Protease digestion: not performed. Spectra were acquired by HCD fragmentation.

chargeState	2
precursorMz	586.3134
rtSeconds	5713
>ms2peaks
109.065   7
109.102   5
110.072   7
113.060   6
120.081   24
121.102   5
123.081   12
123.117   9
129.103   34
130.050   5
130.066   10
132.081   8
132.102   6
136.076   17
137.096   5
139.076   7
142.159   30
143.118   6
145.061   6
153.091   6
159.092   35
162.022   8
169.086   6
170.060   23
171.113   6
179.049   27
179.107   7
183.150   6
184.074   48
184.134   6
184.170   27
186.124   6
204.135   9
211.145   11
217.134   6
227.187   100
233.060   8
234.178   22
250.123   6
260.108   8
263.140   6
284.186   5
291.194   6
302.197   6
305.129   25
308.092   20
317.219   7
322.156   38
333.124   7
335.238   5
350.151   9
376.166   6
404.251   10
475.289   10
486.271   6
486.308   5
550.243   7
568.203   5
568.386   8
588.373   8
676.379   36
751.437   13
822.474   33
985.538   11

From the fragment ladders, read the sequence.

The precursor ion (m/z 586.3134, charge 2+) has a neutral mass of 1170.612 Da.

y ions in order from the C-terminus, measured from water plus a proton (19.018):
y2 204.135: +185.117 = perhaps G + K (order unknown)
y3 317.219: +113.084 = L/I
y4 404.251: +87.032 = S
y5 475.289: +71.038 = A
y6 588.373: +113.084 = L/I
y7 751.437: +163.064 = Y
y8 822.474: +71.037 = A
y9 985.538: +163.064 = Y
Last y -> MH+ (whole peptide): 186.08 = W

Reading, N- to C-terminus: WYAYLASL[gap 185.117] (unresolved stretches are given as masses). Leu and Ile weigh the same, so both are written L.

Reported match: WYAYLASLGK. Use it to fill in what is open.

185.117 Da is GK, whose residues add up to 185.116.
Peptide mass: 1170.607 Da (calculated).

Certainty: confident
Assigned peaks: y1-H2O = 129.103; imm Y = 136.076; imm W = 159.092; y2-H2O = 186.124; y2 = 204.135; y3 = 317.219; a2 = 322.156; b2 = 350.151; y4 = 404.251; y5 = 475.289; y6 = 588.373; y7 = 751.437; y8 = 822.474; y9 = 985.538